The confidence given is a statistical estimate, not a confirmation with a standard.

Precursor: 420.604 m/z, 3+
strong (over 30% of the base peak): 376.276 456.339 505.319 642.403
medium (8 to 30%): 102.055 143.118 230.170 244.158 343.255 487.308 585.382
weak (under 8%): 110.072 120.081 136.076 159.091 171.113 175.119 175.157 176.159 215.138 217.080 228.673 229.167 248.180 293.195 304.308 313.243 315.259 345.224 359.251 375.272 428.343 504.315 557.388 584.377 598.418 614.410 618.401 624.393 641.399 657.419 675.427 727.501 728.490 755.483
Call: (tmt)-ILEGLEK(tmt)
Match confidence: 55%
Not ruled out: (tmt)-LLEGIEK(tmt) - 40%
Mass alone cannot separate the I and L versions.
Observed mass: 1258.790 Da
Peak assignments, taking the likeliest candidate:
- y(2), 505.319
- b(4), 642.403
- y(1), 376.276
- b(2), 456.339
- b(3), 585.382
- b(1), 343.255
- y(2)-18, 487.308
- tag ion, 230.170
- imm E, 102.055
- internal GL-28, 143.118
- y(2)-18^2+, 244.158
- a(1), 315.259
- b(5), 755.483
- b(4)-18, 624.393
- y(4), 675.427
- a(3), 557.388
- a(2), 428.343
- internal GL, 171.113
- a(4), 614.410
- y(3), 618.401
- y(1)-17, 359.251
- y(4)-18, 657.419

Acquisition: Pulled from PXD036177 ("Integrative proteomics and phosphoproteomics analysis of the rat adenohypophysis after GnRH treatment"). Organism(s): Rattus norvegicus. Sample conditions: material: adenohypophysis; multiplexed conditions: negative control and GnRH (gonadorelin) treated. Digest: trypsin. Tandem mass spectra were obtained on Q Exactive HF by means of HCD fragmentation.